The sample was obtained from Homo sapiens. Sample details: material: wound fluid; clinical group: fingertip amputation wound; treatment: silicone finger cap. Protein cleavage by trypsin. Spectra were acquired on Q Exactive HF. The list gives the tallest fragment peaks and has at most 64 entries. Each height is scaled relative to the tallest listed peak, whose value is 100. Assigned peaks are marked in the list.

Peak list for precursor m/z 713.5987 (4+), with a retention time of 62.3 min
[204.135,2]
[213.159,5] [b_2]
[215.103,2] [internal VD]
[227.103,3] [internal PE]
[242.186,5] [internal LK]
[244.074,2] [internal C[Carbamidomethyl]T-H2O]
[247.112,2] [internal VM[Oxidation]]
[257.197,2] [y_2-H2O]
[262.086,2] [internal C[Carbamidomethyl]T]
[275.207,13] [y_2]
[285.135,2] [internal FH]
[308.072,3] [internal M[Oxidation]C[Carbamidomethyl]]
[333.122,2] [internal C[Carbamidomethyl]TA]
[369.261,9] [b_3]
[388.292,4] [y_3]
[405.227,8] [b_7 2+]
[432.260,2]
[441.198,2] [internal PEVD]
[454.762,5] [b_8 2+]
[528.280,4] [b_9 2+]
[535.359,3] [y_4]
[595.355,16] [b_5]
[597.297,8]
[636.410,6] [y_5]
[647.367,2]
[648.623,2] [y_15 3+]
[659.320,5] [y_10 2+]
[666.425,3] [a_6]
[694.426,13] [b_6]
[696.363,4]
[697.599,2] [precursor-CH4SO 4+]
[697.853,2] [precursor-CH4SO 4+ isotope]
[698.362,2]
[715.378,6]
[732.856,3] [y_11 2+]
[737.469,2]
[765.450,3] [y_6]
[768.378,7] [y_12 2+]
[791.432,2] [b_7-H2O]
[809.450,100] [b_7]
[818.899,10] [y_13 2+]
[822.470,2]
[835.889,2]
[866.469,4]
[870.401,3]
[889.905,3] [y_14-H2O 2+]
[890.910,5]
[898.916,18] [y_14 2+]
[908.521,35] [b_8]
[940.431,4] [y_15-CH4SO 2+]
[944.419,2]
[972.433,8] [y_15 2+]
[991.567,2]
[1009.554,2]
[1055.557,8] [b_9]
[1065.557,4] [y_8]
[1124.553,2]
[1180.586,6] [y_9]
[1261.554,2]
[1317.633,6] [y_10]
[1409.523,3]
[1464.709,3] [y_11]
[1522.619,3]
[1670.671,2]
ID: LVRPEVDVM[Oxidation]C[Carbamidomethyl]TAFHDNE[Carbamidomethyl]ETFLKK
Estimated confidence: very low, 35%
Not ruled out: LVRPEVDVM[Oxidation]C[Carbamidomethyl]TAFHDNEE[Carbamidomethyl]TFLKK, very low, 35%
Too few site-determining ions to place the modification firmly.